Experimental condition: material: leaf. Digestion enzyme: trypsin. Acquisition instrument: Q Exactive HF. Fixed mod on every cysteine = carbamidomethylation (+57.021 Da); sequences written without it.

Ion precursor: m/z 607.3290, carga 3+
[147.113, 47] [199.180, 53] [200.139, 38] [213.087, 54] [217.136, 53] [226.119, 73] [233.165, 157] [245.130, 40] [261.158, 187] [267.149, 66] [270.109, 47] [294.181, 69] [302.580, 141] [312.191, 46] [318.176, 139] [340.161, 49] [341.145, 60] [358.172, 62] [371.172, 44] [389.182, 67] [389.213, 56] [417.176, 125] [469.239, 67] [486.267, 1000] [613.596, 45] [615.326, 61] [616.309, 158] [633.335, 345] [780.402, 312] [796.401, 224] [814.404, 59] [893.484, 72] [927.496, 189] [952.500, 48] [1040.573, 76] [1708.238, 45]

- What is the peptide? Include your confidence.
  AKPDGFPTLLFFPAGNK
Match confidence: 99%

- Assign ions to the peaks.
  m/z 147.11: y(1)
m/z 200.14: b(2)
m/z 213.09: internal PD
m/z 226.12: b(5)-H2O^2+
m/z 245.13: internal FP
m/z 261.16: y(2)
m/z 270.11: internal PDG
m/z 294.18: internal PTL-H2O
m/z 312.19: internal PTL
m/z 318.18: y(3)
m/z 340.16: internal PAGN
m/z 389.21: y(4)
m/z 417.18: internal PDGF
m/z 469.24: b(5)
m/z 486.27: y(5)
m/z 616.31: b(6)
m/z 633.34: y(6)
m/z 780.40: y(7)
m/z 796.40: b(8)-H2O
m/z 814.40: b(8)
m/z 893.48: y(8)
m/z 927.50: b(9)
m/z 1040.57: b(10)